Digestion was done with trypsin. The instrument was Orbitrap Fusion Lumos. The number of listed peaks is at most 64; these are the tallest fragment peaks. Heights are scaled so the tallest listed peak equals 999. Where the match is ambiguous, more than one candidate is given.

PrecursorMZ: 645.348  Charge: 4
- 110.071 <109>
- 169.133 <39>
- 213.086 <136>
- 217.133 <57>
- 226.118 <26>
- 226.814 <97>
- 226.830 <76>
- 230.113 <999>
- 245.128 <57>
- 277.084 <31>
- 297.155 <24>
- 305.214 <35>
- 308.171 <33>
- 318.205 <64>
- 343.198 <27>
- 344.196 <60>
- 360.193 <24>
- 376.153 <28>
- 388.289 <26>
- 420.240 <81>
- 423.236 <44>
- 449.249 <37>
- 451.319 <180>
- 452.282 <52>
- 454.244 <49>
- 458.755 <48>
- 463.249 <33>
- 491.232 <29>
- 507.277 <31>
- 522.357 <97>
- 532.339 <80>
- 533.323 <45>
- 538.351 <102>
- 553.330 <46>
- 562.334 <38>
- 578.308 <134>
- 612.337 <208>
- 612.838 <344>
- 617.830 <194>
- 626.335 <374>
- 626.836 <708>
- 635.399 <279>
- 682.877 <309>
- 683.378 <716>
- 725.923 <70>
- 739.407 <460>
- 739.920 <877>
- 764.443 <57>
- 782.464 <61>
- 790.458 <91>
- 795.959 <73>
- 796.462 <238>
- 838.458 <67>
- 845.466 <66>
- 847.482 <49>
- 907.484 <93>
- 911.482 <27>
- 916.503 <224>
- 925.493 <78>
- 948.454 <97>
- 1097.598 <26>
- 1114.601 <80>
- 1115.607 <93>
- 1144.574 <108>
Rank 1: [+304.2071]-FTGEVSLTGQPFVM[+15.9949]EPSK[+304.2071] 0.99
Modified residues: a TMTpro tag on the N-terminus, oxidation on M14 and a TMTpro tag on K18 | Molecular formula: C104[13C]14H186N22[15N]4O35S | Bonds covered: 9 of 17 | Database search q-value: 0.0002 | Precursor neutral mass: 2577.363 Da
Ion assignments:
- 635.399: y3
- 451.319: y1
- 538.351: y2
- 907.484: b6-H2O
- 925.493: b6
- 838.458: b5
- 318.205: y3++
- 764.443: y4
- 452.282: b1
- 847.482: y5-CH4SO
- 553.330: b2
- 305.214: tag ion
- 911.482: y5